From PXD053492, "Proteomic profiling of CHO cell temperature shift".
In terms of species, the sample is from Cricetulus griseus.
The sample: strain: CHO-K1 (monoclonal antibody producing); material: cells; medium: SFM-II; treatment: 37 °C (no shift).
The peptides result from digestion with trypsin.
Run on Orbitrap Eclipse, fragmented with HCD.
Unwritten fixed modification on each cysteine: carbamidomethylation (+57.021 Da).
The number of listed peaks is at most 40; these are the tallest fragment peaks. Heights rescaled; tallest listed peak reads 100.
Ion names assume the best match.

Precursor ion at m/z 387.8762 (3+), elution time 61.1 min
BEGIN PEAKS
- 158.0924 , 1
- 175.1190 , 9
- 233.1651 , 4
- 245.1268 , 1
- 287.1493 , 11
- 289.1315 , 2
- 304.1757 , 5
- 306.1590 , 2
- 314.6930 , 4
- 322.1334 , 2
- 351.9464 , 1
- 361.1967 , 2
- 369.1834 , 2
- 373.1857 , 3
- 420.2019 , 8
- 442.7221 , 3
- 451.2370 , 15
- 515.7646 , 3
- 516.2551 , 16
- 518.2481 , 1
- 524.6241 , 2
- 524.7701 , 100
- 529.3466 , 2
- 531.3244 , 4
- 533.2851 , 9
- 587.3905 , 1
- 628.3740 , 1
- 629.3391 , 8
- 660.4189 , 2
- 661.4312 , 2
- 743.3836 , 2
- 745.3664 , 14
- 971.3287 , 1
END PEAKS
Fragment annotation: 175.1190 [y1 +R]; 306.1590 [y2 +M]; 420.2019 [y3 +N]; 533.2851 [y4 +L]; 745.3664 [y6 +PD]; 373.1857 [y6(2+)]; 451.2370 [y7(2+) +R]; 524.7701 [y8(2+) +F]; 629.3391 [b5]; 158.0924 [y1-NH3]; 289.1315 [y2-NH3]; 516.2551 [y4-NH3]; 442.7221 [y7-NH3(2+)]; 515.7646 [y8-H2O(2+)]; 233.1651 [a2]; 304.1757 [int(FR)]
Peptide call: LFRPDLNMR (very high, 99%)
Modified residues: none
Calculated mass: 1160.6124 Da
Precursor error: -4.9 ppm
Measured neutral mass: 1160.607 Da